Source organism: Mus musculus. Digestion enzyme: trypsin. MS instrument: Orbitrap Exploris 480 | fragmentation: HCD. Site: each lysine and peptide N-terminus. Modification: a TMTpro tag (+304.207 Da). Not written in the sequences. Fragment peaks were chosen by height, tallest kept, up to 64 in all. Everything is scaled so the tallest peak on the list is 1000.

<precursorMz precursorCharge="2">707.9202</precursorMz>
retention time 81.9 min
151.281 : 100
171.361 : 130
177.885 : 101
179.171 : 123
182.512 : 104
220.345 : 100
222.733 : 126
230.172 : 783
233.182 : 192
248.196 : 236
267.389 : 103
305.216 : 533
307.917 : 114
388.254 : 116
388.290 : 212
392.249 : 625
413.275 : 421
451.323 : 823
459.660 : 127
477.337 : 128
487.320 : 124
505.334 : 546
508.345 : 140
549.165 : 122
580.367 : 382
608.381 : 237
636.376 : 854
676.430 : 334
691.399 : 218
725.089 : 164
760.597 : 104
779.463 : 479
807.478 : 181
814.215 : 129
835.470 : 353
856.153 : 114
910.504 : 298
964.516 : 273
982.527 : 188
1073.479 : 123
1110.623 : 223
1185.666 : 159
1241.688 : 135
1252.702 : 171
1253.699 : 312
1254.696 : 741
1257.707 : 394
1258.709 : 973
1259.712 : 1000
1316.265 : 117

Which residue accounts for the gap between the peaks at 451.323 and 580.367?
The step is 129.044; glutamate (E) has residue mass 129.043 and matches it.

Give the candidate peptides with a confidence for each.
SLMAQEK [high]

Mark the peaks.
305.216: tag ion | 392.249: b1 | 451.323: y1 | 477.337: a2 | 487.320: b2-H2O | 505.334: b2 | 580.367: y2 | 608.381: a3 | 636.376: b3 | 691.399: y3-NH3 | 779.463: y4 | 807.478: a5 | 835.470: b5 | 910.504: y5 | 964.516: b6